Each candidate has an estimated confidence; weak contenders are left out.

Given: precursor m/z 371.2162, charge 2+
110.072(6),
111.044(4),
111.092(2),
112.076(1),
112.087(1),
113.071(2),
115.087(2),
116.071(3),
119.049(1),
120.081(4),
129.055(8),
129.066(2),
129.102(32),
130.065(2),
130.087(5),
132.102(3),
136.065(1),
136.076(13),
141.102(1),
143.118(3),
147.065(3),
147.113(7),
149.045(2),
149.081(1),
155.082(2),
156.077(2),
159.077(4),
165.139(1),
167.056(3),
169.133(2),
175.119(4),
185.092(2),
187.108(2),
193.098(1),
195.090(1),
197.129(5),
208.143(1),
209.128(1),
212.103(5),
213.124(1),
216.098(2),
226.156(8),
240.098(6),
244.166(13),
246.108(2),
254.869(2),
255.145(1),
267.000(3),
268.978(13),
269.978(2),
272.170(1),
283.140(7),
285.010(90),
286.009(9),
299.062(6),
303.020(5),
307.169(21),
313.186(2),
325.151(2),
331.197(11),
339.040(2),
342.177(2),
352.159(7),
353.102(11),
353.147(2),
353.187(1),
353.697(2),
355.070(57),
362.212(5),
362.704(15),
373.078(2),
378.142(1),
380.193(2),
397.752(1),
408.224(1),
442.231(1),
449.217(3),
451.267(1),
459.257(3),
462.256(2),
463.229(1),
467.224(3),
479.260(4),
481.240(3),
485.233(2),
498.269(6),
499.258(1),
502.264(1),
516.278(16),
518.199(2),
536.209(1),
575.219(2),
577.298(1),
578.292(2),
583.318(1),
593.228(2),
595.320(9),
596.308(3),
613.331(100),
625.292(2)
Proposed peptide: KPGQSPK
How sure: very likely
PTMs: none; Theoretical neutral mass: 740.4181 Da; Precursor error: -0.3 ppm; Explained intensity: 43%; Residues whose order the peaks leave open: none
What each peak is:
y_1	147.113
y_2	244.166
y_3	331.197
y_4	459.257
y_5	516.278
y_6	613.331
y_6(2+)	307.169
b_2	226.156
b_5	498.269
b_6	595.320
y_1-H2O	129.102
y_1-NH3	130.087
y_3-H2O	313.186
y_4-NH3	442.231
y_6-NH3	596.308
b_2-H2O	208.143
b_2-NH3	209.128
b_5-NH3	481.240
b_6-NH3	578.292
p-H2O(2+)	362.212
p-NH3(2+)	362.704
internal PGQ	283.140
internal PGQSP	467.224

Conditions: Digestion: trypsin. The fragmentation method was HCD, and the measurements were made on Q Exactive.